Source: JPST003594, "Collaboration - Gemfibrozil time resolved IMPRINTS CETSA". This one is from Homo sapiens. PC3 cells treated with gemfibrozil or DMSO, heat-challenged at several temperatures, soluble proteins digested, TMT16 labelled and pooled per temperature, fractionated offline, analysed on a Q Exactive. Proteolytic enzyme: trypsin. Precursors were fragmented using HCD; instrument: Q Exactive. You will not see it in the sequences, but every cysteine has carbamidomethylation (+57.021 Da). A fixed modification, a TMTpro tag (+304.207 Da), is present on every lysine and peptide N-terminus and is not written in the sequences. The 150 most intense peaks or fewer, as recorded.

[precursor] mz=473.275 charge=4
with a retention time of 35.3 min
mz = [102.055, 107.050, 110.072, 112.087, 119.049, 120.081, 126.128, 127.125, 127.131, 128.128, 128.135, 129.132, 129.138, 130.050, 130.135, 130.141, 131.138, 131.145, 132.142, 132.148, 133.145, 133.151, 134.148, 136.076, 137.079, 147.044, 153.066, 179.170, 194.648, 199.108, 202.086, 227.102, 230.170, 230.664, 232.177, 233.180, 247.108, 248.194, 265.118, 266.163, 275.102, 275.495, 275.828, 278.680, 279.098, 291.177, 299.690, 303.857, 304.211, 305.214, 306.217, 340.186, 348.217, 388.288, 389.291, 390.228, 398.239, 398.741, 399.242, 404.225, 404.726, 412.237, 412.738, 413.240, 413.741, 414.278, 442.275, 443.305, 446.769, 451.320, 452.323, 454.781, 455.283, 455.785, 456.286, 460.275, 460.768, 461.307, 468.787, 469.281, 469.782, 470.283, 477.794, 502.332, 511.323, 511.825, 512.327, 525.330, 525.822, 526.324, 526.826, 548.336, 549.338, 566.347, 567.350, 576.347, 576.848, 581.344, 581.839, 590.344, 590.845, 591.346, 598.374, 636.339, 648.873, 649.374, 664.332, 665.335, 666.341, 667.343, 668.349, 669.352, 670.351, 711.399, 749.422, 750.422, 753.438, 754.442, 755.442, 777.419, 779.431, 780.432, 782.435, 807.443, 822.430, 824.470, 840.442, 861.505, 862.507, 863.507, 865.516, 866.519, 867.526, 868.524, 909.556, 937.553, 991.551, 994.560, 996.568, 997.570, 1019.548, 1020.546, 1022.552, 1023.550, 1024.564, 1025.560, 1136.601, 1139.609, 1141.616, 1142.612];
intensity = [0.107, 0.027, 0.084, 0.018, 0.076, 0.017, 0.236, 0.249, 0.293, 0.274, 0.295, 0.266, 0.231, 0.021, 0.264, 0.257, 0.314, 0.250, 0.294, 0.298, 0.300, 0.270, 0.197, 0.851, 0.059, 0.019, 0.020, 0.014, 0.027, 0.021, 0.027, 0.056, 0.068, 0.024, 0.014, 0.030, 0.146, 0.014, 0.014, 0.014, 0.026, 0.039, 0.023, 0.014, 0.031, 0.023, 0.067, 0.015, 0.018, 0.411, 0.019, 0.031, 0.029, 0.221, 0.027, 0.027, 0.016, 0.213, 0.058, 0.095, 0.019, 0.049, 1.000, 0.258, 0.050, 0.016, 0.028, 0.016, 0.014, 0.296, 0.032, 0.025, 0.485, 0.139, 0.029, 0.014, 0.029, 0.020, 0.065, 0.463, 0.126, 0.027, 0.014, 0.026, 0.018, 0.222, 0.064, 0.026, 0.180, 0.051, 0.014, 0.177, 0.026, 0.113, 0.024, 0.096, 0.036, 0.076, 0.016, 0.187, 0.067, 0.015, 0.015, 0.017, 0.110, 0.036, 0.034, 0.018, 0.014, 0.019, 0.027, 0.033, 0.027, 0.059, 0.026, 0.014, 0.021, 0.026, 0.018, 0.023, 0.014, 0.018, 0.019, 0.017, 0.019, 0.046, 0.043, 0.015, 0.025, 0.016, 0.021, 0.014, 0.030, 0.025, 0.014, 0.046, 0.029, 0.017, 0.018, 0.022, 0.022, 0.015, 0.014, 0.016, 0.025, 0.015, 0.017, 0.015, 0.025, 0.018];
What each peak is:
* 451.320 = y1+
* 548.336 = y2+
* 711.399 = y3+
* 840.442 = y4+
* 442.275 = b1+
* 598.374 = b2+
* 299.690 = b2++
* 348.217 = b3++
* 824.470 = b4+
* 412.738 = b4++
* 275.495 = b4+++
* 937.553 = b5+
* 469.281 = b5++
* 525.822 = b6++
* 590.344 = b7++
* 822.430 = y4-H2O+
* 581.344 = b2-NH3+
* 291.177 = b2-NH3++
* 807.443 = b4-NH3+
* 404.225 = b4-NH3++
* 460.275 = b5-H2O++
* 460.768 = b5-NH3++
* 414.278 = a1+
* 909.556 = a5+
* 199.108 = int. PE-CO
* 227.102 = int. PE
* 340.186 = int. PEL
* 102.055 = imm. E
* 110.072 = imm. H
* 112.087 = imm. R-NH3
* 136.076 = imm. Y
* 305.214 = tag ion
* 126.128 = reporter ion
* 127.125 = reporter ion
* 127.131 = reporter ion
* 128.128 = reporter ion
* 128.135 = reporter ion
* 129.132 = reporter ion
* 129.138 = reporter ion
* 130.135 = reporter ion
* 130.141 = reporter ion
* 131.138 = reporter ion
* 131.145 = reporter ion
* 132.142 = reporter ion
* 132.148 = reporter ion
* 133.145 = reporter ion
* 133.151 = reporter ion
* 134.148 = reporter ion
* 137.079 = imm. Y 13C
* 275.828 = b4+++ 13C
* 306.217 = tag ion 13C
* 404.726 = b4-NH3++ 13C
* 413.240 = b4++ 13C
* 413.741 = b4++ 13C2
* 452.323 = y1+ 13C
* 469.782 = b5++ 13C
* 470.283 = b5++ 13C2
* 526.324 = b6++ 13C
* 526.826 = b6++ 13C2
* 549.338 = y2+ 13C
* 590.845 = b7++ 13C
* 591.346 = b7++ 13C2
Best match: HRPELIEYD(-h2o)K (high, 85%) or something unlisted (very low, 15%)
PTMs: dehydration on D9
Formula: C74[13C]14H138N18[15N]4O23
Bond coverage: 9 of 9
Source protein: Alpha-actinin-4 (ACTN4, O43707)
Residues: 205-214
Measured neutral mass: 1889.071 Da